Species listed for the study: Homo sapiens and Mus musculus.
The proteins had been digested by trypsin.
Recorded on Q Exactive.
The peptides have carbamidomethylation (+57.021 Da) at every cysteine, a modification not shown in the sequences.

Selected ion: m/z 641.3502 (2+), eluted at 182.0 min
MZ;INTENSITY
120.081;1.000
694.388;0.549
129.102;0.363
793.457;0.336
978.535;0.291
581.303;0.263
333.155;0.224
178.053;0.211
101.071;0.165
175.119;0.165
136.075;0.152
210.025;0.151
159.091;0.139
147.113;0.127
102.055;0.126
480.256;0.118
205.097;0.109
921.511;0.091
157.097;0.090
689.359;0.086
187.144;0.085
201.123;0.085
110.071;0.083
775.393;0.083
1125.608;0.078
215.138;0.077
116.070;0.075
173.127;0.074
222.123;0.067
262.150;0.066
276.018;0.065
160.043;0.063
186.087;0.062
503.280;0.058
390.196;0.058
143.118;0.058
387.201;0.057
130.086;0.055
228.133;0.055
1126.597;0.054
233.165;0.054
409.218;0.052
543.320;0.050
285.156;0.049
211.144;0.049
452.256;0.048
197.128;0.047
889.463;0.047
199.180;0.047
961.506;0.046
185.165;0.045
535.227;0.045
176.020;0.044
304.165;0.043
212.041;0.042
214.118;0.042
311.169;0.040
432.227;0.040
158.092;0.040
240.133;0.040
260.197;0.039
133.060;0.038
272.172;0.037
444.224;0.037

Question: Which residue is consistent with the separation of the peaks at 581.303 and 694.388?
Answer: Difference 113.085, in line with leucine or isoleucine (L/I) (residue mass 113.084).

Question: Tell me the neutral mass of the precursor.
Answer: Take the m/z, subtract 1.00728, multiply what remains by 2, and you get 1280.686 Da.

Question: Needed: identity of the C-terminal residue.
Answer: R (arginine).

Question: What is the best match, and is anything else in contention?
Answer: GVFGQVLTAFSR, secure

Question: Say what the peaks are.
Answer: 101.07: immonium Q, 120.08: immonium F, 129.10: a2, 157.10: b2, 158.09: y1-NH3, 175.12: y1, 186.09: internal GQ, 187.14: internal LT-CO, 197.13: internal LT-H2O, 205.10: internal FG, 215.14: internal LT, 228.13: internal QV, 262.15: y2, 285.16: internal GQV, 304.17: b3, 333.16: internal FGQ, 409.22: y3, 452.26: y8-H2O++, 480.26: y4, 581.30: y5, 694.39: y6, 793.46: y7, 921.51: y8, 961.51: y9-NH3, 978.54: y9, 1125.61: y10

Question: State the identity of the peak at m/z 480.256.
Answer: Peak m/z 480.256 -> y4: the last 4 residues (AFSR), charge 1+.